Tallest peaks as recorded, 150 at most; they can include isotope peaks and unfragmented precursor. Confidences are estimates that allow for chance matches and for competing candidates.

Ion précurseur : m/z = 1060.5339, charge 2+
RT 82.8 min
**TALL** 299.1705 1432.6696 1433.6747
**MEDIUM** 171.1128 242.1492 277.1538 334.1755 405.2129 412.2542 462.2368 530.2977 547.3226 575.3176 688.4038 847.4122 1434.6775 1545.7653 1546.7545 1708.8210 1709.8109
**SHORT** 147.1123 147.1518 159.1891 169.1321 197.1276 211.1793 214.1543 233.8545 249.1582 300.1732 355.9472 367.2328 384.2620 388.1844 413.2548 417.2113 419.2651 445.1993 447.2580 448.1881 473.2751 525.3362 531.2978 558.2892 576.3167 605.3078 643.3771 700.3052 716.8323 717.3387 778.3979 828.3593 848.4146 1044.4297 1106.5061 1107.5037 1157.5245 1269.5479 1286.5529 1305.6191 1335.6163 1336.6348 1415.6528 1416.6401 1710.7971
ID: GIQIYIPTQC[+57.0215]VNQSELEK
Conf.: 0.99
Elemental formula: C92H150N24O31S | Bond coverage: 10 of 17 | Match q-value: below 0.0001 | Precursor neutral mass: 2119.053 Da
Peak assignments: 147.1123 (y1), 171.1128 (b2), 214.1543 (internal IQ-CO), 242.1492 (internal IQ), 249.1582 (internal IY-CO), 277.1538 (internal IY), 299.1705 (b3), 300.1732 (b3 iso1), 384.2620 (a4), 405.2129 (internal QIY), 412.2542 (b4), 413.2548 (b4 iso1), 547.3226 (a5), 558.2892 (b5-NH3), 575.3176 (b5), 576.3167 (b5 iso1), 605.3078 (y5), 688.4038 (b6), 700.3052 (internal PTQC[+57.0215]VN), 716.8323 (y12++), 717.3387 (y12++ iso1), 847.4122 (y7), 848.4146 (y7 iso1), 1106.5061 (y9), 1107.5037 (y9 iso1), 1335.6163 (y11), 1415.6528 (y12-NH3), 1432.6696 (y12), 1433.6747 (y12 iso1), 1434.6775 (y12 iso2), 1545.7653 (y13), 1708.8210 (y14), 1709.8109 (y14 iso1)

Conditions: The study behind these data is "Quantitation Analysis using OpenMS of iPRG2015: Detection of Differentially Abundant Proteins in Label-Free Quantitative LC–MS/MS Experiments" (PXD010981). Source organism: Saccharomyces cerevisiae. Benchmark study testing how statistical analysis affects the detection of differentially abundant proteins in label-free LC-MS/MS. Four samples with a constant yeast tryptic digest background were spiked with six proteins at different known amounts, and each sample was analysed in three acquisitions. This project holds the OpenMS analysis exported to mzTab. Experimental condition: strain: S288c (ATCC 204508); material: tryptic digest of whole cells with spiked-in protein digests; spike-in mixture: sample 1. Peptides were produced with trypsin as the protease. Setup: Q Exactive, HCD.